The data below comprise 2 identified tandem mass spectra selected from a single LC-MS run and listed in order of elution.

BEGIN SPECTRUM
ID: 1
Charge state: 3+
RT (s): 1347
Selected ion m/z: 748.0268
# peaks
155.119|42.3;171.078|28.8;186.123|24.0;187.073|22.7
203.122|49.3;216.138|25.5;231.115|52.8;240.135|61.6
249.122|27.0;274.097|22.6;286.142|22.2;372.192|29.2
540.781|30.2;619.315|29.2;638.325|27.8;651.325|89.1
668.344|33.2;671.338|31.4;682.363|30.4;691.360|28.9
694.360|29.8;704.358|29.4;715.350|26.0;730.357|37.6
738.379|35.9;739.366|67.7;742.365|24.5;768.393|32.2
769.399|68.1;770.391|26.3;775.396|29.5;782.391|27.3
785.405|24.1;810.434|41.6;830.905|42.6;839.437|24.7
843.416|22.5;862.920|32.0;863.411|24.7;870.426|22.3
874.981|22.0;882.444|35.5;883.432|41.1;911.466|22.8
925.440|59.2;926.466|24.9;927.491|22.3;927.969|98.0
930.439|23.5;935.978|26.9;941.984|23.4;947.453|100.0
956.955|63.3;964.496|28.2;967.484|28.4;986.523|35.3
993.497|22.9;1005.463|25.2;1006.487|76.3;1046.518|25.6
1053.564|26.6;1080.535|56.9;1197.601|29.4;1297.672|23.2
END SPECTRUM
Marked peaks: y7 (775.396); y9 (947.453); y10 (1046.518); y16^2+ (862.920); y18^2+ (956.955); y19^2+ (1006.487); b2 (231.115); y9-NH3 (930.439); a2 (203.122)
Match: VMVGMGQKDSYVGDEAQSKRG
Match confidence: fairly high, 90%
Modified residues: none
Molecular formula: C92H152N28O33S2
Intensity explained: 20%
Precursor neutral mass: 2241.059 Da

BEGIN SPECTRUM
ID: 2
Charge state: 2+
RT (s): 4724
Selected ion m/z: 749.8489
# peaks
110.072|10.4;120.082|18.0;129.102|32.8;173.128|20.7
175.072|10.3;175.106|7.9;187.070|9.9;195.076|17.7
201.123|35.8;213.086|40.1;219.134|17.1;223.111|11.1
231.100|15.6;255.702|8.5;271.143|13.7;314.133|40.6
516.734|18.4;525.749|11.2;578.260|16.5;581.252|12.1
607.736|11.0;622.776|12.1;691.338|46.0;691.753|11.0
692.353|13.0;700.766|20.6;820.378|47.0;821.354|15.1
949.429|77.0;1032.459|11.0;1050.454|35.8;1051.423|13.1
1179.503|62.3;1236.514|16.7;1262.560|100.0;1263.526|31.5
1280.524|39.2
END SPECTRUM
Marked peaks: y2 (219.134); b4 (578.260); b5 (691.338); b6 (820.378); b7 (949.429); b8 (1050.454); b8^2+ (525.749); b9 (1179.503); y2-H2O (201.123); b8-H2O (1032.459); b8-H2O^2+ (516.734); b9-H2O^2+ (581.252); b10-H2O (1262.560); b10-NH3 (1263.526)
Match: ERYEIEETETVT
Match confidence: high, 98%
Modified residues: none
Molecular formula: C63H99N15O27
Intensity explained: 56%
From protein: Caldesmon (CALD1, Q05682)
Taxon: Homo sapiens
Precursor neutral mass: 1497.683 Da

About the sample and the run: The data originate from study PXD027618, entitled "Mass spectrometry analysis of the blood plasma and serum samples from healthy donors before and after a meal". Source species: Homo sapiens. Healthy donors gave serum before a meal and 3, 5, 7 and 9 h after a meal to follow how microbiota-derived (non-human) peptides in the bloodstream change over time after food intake. Serum peptidomes were searched against a combined human and human-microbiota protein database. Experimental condition: material: blood serum; clinical group: healthy; extract: endogenous peptides (below 10 kDa ultrafiltrate, C18 desalted). The experiment did not involve protease digestion of the sample. Note that the instrument was Q Exactive HF.